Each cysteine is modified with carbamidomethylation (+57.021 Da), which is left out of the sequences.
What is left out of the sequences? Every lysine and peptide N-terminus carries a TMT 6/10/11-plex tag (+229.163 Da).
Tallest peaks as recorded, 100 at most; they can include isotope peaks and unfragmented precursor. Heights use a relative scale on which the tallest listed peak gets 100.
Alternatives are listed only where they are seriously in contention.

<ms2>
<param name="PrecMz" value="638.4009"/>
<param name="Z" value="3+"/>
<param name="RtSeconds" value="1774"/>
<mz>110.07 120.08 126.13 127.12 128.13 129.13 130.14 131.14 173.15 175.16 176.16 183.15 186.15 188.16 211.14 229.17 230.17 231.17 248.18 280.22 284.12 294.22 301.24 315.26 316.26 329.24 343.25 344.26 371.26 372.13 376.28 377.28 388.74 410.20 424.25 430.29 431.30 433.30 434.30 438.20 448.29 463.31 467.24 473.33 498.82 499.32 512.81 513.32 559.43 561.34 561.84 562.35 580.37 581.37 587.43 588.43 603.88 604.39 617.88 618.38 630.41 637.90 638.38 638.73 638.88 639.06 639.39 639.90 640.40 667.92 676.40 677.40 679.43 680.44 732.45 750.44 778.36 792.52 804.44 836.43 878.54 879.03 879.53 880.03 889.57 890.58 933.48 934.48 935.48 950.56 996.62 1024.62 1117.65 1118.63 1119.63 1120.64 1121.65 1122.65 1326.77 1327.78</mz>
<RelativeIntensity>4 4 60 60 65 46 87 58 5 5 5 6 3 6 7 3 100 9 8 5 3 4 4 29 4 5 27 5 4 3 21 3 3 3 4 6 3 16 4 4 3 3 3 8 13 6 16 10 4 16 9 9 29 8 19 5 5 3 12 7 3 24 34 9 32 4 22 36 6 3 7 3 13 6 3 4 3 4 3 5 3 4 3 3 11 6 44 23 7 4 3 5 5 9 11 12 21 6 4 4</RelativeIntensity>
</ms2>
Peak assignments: whole tag 230.17 | reporter ion 130.14 | reporter ion 128.13 | reporter ion 127.12 | reporter ion 126.13 | reporter ion 131.14 | reporter ion 129.13 | y3 580.37 | y1 376.28 | b1 587.43 | y2 433.30 | b6 2+ 512.81 | b7 2+ 561.34 | y4 679.43 | b8 2+ 617.88 | y6 889.57 | b6 2+ iso1 513.32 | y3-H2O 562.35 | b7 2+ iso1 561.84 | whole tag iso1 231.17 | y3 iso1 581.37 | b8 2+ iso1 618.38 | y6 iso1 890.58 | y4 iso1 680.44 | b1 iso1 588.43 | b6 1024.62 | a1 559.43 | int(PGPGE) 438.20 | y5 792.52 | b3 2+ 371.26 | y2 iso1 434.30 | y11 iso1 1327.78 | b1 2+ 294.22 | Imm-F 120.08 | y11 1326.77 | y1 iso1 377.28 | b5 2+ 448.29 | int(PGE) 284.12 | a6 996.62
Top hit: KPGPGEPLVFGK (prob. 0.99)
Precursor mass error: +2.8 ppm | Explained intensity: 58% | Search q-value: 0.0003 | Protein match: Branched-chain-amino-acid aminotransferase, mitochondrial (BCAT2, O15382) | Species: Homo sapiens | Order not fixed by the main ion series: P2-G3, P4-G5

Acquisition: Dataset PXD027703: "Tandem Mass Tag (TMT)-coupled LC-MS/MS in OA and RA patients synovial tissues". This one is from Homo sapiens. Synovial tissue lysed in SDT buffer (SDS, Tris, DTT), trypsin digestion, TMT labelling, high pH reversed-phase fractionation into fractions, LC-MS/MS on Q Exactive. Recorded for this sample: run type: fraction series; material: synovial tissue; mixed groups: rheumatoid arthritis pools and osteoarthritis pools; extract: high pH reversed-phase peptide fraction. The sample was digested using trypsin. The measurements used Q Exactive as the mass spectrometer and HCD for fragmentation.